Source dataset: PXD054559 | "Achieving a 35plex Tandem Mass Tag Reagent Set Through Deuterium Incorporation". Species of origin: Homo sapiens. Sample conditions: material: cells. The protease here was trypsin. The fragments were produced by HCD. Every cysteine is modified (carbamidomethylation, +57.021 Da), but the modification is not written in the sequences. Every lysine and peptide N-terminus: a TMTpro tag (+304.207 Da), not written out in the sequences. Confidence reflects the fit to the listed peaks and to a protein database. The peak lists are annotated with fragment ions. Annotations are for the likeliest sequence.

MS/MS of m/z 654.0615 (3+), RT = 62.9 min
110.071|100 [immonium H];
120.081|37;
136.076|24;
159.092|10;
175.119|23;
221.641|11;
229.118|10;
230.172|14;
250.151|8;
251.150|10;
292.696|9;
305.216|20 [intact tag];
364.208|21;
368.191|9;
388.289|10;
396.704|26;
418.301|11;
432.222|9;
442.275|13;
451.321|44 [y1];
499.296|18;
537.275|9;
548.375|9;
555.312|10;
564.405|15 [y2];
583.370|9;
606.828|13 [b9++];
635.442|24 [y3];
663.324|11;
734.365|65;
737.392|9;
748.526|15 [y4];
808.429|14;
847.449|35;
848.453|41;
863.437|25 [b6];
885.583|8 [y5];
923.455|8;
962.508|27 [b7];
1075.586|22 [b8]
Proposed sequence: NMANGAVIHLALK
Conf.: 0.99
PTMs: only the fixed ones
Calculated monoisotopic mass: 1959.1585 Da
Source protein: Splicing factor 3A subunit 1 (SF3A1, Q15459)
Protein's organism: Homo sapiens
Precursor neutral mass: 1959.163 Da
Cleavage: one end was not made by the enzyme